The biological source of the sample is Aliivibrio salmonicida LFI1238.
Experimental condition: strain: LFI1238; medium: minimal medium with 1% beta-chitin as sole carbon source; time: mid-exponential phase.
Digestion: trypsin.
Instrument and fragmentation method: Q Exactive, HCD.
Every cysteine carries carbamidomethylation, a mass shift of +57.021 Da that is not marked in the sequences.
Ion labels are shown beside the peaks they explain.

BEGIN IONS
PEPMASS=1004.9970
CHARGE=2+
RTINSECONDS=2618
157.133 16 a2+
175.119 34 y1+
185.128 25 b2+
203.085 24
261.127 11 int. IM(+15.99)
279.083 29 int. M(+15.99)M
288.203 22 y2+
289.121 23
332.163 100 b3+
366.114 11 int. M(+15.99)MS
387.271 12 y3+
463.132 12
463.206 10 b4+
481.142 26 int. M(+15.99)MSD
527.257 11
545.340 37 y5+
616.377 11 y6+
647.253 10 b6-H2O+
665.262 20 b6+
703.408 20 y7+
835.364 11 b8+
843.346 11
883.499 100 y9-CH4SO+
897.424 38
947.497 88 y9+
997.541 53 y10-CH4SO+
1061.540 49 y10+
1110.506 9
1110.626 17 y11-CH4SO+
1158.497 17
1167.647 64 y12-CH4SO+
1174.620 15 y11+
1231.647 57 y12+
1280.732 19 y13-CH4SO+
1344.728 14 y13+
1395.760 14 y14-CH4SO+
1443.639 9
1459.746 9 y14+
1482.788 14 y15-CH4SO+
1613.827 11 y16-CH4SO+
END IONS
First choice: AIM(+15.99)MSDLGLNPM(+15.99)SAGTVIR
Confidence: 0.95
Other contenders: -
PTMs: oxidation on M3 and oxidation on M12 | Theoretical neutral mass: 2007.9792 Da | Precursor mass error: +0.1 ppm | Explained intensity: 86% | Cleavages seen: 15 of 18 | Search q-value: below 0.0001 | Residues the ladder does not order: A1-I2, P11-M12, G15-T16